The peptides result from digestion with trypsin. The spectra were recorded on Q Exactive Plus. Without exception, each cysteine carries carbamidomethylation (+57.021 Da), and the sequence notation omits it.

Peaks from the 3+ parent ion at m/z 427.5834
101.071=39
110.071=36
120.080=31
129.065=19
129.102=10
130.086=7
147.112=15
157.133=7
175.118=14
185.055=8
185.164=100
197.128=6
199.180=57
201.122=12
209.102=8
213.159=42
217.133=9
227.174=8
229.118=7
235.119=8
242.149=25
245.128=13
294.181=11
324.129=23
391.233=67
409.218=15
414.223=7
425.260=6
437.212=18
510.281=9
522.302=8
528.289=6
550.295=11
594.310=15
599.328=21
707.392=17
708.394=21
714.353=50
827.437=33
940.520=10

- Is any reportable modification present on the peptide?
  No, there is none to report.

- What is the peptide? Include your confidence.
  GAIVLIDAHPFK
Reliability: 0.99

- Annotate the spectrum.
  a2 = 101.071; immonium H = 110.071; immonium F = 120.080; b2 = 129.065; y1-18 = 129.102; y1-17 = 130.086; y1 = 147.112; internal IV-28 = 185.164; internal LI-28 = 199.180; internal ID-28 = 201.122; internal AH = 209.102; internal IV = 213.159; internal PF-28 = 217.133; internal LI = 227.174; internal ID = 229.118; internal HP = 235.119; b3 = 242.149; internal PF = 245.128; y2 = 294.181; internal DAH = 324.129; y3 = 391.233; y7(2+) = 414.223; internal IDAH = 437.212; y4-18 = 510.281; y4 = 528.289; y5 = 599.328; y6 = 714.353; y7 = 827.437; y8 = 940.520

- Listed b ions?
  b2 and b3.